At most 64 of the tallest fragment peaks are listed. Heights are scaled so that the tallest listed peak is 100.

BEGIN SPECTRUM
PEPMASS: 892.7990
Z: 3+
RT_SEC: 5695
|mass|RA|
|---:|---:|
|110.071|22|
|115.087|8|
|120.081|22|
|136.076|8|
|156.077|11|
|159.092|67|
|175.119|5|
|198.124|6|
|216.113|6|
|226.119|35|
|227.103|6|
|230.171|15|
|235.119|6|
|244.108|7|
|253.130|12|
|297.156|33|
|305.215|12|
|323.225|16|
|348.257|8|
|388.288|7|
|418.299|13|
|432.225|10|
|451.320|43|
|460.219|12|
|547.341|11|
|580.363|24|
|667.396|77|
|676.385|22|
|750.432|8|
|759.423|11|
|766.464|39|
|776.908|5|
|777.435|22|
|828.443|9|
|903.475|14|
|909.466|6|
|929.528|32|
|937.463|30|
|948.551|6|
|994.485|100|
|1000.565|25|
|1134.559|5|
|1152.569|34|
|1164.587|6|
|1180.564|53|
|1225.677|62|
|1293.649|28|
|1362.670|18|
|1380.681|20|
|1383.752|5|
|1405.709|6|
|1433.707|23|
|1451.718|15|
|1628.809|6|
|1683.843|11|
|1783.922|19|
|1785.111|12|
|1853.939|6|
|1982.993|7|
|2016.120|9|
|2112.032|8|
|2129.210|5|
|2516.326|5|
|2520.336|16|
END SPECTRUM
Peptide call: (tmtpro)-LEETC(cam)GWLSAPQAYVSEK(tmtpro)
How sure: high, 99%
Modifications: a TMTpro tag on the N-terminus, carbamidomethylation on C5 and a TMTpro tag on K18
Elemental formula: C107[13C]14H188N24[15N]4O37S
Calculated mass: 2675.3762 Da
Precursor mass error: -0.4 ppm
Share of listed intensity explained: 76%
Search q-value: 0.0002
Source protein: 1,4-alpha-glucan branching enzyme (Gbe1, A0A0G2JTB2)
Position in protein: 615-632
Taxon: Rattus norvegicus
Neutral mass: 2675.375 Da
Interpreted peaks: 136.076 (imm(Y)) | 159.092 (imm(W)) | 198.124 (PQ-CO internal) | 216.113 (GW-CO internal) | 226.119 (PQ internal) | 244.108 (GW internal) | 297.156 (APQ internal) | 305.215 (whole tag) | 418.299 (b1) | 451.320 (y1) | 460.219 (PQAY internal) | 547.341 (b2) | 580.363 (y2) | 667.396 (y3) | 676.385 (b3) | 759.423 (b4-H2O) | 766.464 (y4) | 777.435 (b4) | 909.466 (a5) | 929.528 (y5) | 937.463 (b5) | 994.485 (b6) | 1000.565 (y6) | 1152.569 (a7) | 1180.564 (b7) | 1225.677 (y8) | 1293.649 (b8) | 1362.670 (b9-H2O) | 1380.681 (b9) | 1383.752 (y10) | 1433.707 (b10-H2O) | 1451.718 (b10) | 1982.993 (y15-H2O) | 2112.032 (y16-H2O)

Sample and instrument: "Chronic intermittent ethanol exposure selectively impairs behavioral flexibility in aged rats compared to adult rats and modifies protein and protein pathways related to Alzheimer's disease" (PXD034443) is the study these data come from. Organism: Rattus norvegicus. Conditions of this sample: material: hippocampus; time: young adult (8 weeks old at start); tmt mix: ethanol gavage and water gavage rats; fraction: 2. The peptides come from proteins digested with trypsin. Spectra from Q Exactive HF.